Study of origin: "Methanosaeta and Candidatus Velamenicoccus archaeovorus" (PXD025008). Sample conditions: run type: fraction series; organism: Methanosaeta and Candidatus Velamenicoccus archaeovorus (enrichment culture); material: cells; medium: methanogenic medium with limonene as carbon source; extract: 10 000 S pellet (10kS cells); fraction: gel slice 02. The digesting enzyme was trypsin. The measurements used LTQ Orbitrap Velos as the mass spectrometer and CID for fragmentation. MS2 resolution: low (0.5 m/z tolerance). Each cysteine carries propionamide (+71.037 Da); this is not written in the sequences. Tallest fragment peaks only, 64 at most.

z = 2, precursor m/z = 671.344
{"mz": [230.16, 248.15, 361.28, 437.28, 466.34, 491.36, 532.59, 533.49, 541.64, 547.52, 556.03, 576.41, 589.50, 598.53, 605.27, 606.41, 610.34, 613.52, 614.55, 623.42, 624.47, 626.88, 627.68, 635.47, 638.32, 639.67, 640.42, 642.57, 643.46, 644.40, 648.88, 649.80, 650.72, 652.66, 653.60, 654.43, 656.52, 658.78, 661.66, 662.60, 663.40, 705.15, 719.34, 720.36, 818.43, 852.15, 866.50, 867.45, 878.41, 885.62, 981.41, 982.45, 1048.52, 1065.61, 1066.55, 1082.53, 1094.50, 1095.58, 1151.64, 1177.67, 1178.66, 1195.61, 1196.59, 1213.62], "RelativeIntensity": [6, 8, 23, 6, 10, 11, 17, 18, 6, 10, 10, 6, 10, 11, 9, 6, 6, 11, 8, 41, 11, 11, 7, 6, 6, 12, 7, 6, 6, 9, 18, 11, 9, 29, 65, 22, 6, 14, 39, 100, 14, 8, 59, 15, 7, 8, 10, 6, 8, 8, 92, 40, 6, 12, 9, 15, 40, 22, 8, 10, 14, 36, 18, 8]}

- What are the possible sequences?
  YIGRNDFDLTK
Confidence: 99%

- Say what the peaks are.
  230.16 y2-18 | 248.15 y2 | 361.28 y3 | 491.36 b8^2 | 533.49 y9^2 | 576.41 a5 | 598.53 b10^2 | 623.42 y5 | 624.47 y5+i | 662.60 p-18^2 | 719.34 b6 | 866.50 b7 | 867.45 b7+i | 981.41 b8 | 982.45 b8+i | 1048.52 y9-17 | 1065.61 y9 | 1066.55 y9+i | 1094.50 b9 | 1095.58 b9+i | 1177.67 b10-18 | 1178.66 y10 | 1195.61 b10 | 1196.59 b10+i

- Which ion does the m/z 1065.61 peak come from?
  The ion observed at m/z 1065.61 is y9. It represents the last 9 residues (GRNDFDLTK), charge 1+.

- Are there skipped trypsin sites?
  Cleavage did not occur after R4; the total is 1.